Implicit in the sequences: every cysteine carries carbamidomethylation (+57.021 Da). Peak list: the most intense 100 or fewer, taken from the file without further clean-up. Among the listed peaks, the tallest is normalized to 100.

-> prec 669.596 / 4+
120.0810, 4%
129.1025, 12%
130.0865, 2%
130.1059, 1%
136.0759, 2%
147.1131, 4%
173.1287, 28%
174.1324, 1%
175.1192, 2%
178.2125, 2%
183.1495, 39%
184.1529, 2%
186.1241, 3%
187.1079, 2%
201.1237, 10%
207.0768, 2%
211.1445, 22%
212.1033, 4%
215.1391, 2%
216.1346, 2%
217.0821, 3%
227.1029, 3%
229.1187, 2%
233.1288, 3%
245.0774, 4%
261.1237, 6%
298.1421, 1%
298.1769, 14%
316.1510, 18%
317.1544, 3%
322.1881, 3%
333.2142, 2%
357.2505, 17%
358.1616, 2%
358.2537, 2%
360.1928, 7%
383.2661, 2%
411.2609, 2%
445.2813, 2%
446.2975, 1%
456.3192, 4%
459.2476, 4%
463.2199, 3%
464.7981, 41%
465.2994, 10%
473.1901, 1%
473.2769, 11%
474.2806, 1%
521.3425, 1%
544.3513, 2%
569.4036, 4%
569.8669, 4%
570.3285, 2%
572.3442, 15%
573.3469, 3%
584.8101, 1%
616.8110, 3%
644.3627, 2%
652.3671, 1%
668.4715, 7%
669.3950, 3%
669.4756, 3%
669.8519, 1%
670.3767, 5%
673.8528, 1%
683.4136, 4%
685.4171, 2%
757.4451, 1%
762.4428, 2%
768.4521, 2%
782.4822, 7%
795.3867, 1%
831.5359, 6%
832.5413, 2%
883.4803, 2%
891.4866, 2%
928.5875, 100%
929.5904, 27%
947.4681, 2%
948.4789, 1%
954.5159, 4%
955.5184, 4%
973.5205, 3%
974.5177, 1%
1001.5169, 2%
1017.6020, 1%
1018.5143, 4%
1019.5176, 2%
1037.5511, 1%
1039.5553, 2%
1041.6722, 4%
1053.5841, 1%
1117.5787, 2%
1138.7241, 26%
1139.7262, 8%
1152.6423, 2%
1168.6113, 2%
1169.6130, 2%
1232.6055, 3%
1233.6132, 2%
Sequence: SLSKVELSELDEIDVADM(+15.99)LLHFR
Est. probability: 99%
Elemental formula: C117H191N29O40S
Monoisotopic mass: 2674.3524 Da
Explained intensity: 16%
Marked peaks:
120.0810	immonium F
173.1287	a2
174.1324	a2 M+1
175.1192	y1
201.1237	b2
322.1881	y2
459.2476	y3
584.8101	y10-CH4SO++
616.8110	y10++
644.3627	b6
685.4171	y5
757.4451	b7
768.4521	y6-CH4SO
795.3867	y13++
883.4803	y7-CH4SO
947.4681	y7
948.4789	y7 M+1
954.5159	y8-CH4SO
955.5184	y8-CH4SO M+1
973.5205	b9
974.5177	b9 M+1
1018.5143	y8
1019.5176	y8 M+1
1053.5841	y9-CH4SO
1117.5787	y9
1168.6113	y10-CH4SO
1169.6130	y10-CH4SO M+1
1232.6055	y10
1233.6132	y10 M+1

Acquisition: Source species: Borreliella burgdorferi. Sample conditions: run type: fraction series; strain: B31-5A4; extract: total proteome, high pH reversed-phase fractionation; fraction: fraction 6.